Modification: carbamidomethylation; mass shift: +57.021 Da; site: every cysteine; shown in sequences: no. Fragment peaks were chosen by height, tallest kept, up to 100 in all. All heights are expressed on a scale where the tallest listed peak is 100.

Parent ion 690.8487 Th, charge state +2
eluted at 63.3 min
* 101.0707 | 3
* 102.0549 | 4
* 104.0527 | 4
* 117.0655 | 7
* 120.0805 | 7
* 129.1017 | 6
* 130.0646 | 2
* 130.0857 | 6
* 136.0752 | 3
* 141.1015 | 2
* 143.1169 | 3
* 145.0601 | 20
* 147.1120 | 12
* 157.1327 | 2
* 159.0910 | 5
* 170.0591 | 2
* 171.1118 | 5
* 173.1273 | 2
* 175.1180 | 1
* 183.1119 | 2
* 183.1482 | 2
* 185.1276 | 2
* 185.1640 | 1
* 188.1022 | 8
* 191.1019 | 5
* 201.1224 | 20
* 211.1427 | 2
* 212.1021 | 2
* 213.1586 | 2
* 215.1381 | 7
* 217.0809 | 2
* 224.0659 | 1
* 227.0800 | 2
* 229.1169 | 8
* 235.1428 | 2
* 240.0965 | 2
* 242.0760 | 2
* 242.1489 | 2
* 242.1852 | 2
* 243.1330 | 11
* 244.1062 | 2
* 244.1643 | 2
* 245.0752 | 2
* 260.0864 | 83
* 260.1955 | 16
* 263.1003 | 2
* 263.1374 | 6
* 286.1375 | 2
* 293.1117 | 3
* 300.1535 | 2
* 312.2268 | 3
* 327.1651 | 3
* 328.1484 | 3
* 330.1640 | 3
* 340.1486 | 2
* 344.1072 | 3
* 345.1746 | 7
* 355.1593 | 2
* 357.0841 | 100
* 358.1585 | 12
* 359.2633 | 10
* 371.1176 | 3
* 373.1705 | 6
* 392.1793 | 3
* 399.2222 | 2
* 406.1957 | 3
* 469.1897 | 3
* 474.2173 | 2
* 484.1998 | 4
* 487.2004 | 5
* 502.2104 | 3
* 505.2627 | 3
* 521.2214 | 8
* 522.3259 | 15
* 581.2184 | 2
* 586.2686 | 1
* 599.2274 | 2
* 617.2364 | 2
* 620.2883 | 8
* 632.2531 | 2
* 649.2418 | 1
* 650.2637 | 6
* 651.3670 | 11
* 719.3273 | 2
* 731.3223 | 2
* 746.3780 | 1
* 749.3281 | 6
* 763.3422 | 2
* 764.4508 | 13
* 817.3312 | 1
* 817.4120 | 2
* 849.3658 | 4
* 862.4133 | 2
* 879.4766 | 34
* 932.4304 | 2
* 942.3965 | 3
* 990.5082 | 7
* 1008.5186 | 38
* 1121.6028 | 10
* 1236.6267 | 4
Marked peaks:
| m/z | ion |
|---|---|
| 102.05 | imm(E) |
| 117.07 | a2 |
| 129.10 | y1-H2O |
| 130.09 | y1-NH3 |
| 136.08 | imm(Y) |
| 145.06 | b2 |
| 147.11 | y1 |
| 185.16 | internal VL-CO |
| 201.12 | internal DL-CO |
| 213.16 | internal VL |
| 215.14 | internal LE-CO |
| 217.08 | internal ED-CO |
| 229.12 | internal DL |
| 235.14 | internal YV-CO |
| 242.08 | b3-H2O |
| 242.19 | y2-H2O |
| 243.13 | internal LE |
| 245.08 | internal ED |
| 260.09 | b3 |
| 260.20 | y2 |
| 263.14 | internal YV |
| 286.14 | internal GDL |
| 293.11 | internal EY |
| 340.15 | internal DLE-H2O |
| 345.17 | a4 |
| 355.16 | b4-H2O |
| 358.16 | internal DLE |
| 359.26 | y3 |
| 373.17 | b4 |
| 392.18 | internal EYV |
| 406.20 | internal LEY |
| 474.22 | a5 |
| 484.20 | b5-H2O |
| 487.20 | internal EDLE |
| 502.21 | b5 |
| 505.26 | internal LEYV |
| 521.22 | internal DLEY |
| 522.33 | y4 |
| 599.23 | b6-H2O |
| 617.24 | b6 |
| 651.37 | y5 |
| 764.45 | y6 |
| 879.48 | y7 |
| 990.51 | y8-H2O |
| 1008.52 | y8 |
| 1121.60 | y9 |
| 1236.63 | y10 |
Potential peptides:
  SGDLEDLEYVLK	high, 99%
Theoretical neutral mass: 1379.6820 Da
Share of listed intensity explained: 64%
Bond coverage: 10 of 11
Precursor neutral mass: 1379.683 Da

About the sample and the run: Source organism: Actinia fragacea. Recorded for this sample: extract: SDT buffer protein extract, trypsin digest. Digestion protease: trypsin. Acquisition instrument: Q Exactive HF.